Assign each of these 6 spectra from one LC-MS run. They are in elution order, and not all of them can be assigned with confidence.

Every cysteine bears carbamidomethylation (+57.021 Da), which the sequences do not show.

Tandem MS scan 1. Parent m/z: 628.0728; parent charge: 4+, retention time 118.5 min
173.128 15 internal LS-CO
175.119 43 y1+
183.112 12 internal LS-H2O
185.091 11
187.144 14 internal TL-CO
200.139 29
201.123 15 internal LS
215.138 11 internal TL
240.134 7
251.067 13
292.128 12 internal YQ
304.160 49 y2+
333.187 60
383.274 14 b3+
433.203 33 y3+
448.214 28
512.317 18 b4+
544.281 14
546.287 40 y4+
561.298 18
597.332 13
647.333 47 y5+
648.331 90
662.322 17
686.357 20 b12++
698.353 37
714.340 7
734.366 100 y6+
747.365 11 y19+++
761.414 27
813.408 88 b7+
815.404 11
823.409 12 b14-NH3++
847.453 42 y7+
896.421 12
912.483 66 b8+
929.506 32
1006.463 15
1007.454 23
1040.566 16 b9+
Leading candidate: RLLEGEDVKTTEYQLSTLEER
ID confidence: 0.99
Competing matches: none
Error: -3.5 ppm

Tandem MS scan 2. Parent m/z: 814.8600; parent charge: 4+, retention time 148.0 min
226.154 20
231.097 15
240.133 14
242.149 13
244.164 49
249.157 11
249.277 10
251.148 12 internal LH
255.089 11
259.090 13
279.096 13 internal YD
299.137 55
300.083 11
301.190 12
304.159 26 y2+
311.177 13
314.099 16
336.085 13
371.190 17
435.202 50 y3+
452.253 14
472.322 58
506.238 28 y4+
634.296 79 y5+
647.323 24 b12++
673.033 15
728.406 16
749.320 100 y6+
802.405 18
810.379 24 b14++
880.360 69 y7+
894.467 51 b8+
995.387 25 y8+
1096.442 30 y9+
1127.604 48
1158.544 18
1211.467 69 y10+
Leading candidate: GTKEDLHLPSTNYYVYYDTDMDQAMER isolated at M+1
ID confidence: 0.90
Competing matches: none

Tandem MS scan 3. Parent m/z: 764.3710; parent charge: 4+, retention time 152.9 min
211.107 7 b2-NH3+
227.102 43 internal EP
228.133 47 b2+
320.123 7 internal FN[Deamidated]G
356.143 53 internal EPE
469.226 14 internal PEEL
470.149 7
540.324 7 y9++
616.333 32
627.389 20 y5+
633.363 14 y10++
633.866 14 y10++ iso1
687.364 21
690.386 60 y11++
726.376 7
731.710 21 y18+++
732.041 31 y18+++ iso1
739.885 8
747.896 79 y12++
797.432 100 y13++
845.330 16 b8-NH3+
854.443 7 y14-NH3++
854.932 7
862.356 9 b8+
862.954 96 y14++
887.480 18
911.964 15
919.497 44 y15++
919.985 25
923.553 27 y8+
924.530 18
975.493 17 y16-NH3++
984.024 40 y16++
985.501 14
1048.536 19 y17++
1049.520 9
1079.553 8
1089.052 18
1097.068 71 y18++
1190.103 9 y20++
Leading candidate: LNFN[Deamidated]GEGEPEELMVDNWRPAQPLKNR
ID confidence: 0.98
Competing matches: none
Error: -3.8 ppm

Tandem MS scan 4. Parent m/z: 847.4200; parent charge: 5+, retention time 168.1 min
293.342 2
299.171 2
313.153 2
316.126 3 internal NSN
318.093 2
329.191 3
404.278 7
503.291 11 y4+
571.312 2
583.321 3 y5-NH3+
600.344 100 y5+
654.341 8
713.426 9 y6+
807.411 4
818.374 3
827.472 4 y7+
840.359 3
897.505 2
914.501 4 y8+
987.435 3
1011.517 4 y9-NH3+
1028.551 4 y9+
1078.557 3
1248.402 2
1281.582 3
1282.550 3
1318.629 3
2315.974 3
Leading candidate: QVKDNENVVNEYSSELEKHQLYIDETVNSNIPTNLR isolated at M+1
ID confidence: 0.50
Competing matches: none

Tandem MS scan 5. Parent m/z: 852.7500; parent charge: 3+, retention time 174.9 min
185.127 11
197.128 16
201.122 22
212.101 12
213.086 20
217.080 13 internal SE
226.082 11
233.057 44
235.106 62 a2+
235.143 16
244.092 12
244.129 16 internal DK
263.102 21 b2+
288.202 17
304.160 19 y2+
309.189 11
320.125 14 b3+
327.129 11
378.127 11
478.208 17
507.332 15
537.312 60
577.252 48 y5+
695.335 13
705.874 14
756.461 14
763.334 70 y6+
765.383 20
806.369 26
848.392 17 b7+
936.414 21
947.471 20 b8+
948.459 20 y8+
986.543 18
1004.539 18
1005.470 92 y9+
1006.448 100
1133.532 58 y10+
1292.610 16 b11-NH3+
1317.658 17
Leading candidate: FDGWDKVVFNTLQGGKWGSEER isolated at M+1
ID confidence: 0.90
Competing matches: none

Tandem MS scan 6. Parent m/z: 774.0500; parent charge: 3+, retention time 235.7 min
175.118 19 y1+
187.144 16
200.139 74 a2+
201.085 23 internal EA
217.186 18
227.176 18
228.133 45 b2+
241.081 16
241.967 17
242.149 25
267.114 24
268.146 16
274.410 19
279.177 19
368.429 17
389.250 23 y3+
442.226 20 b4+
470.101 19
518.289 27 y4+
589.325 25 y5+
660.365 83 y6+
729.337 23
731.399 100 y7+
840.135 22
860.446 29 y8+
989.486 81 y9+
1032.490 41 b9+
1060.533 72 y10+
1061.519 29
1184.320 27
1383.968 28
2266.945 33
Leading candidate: NLDVMKEAMVQAEEAAAEITR isolated at M+1
ID confidence: 0.90
Competing matches: none

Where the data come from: Taxonomy: Homo sapiens. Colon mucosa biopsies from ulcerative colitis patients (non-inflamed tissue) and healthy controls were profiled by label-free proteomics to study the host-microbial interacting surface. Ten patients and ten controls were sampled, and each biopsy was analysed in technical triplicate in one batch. Proteolysis was carried out with trypsin. Peptide fragmentation: HCD.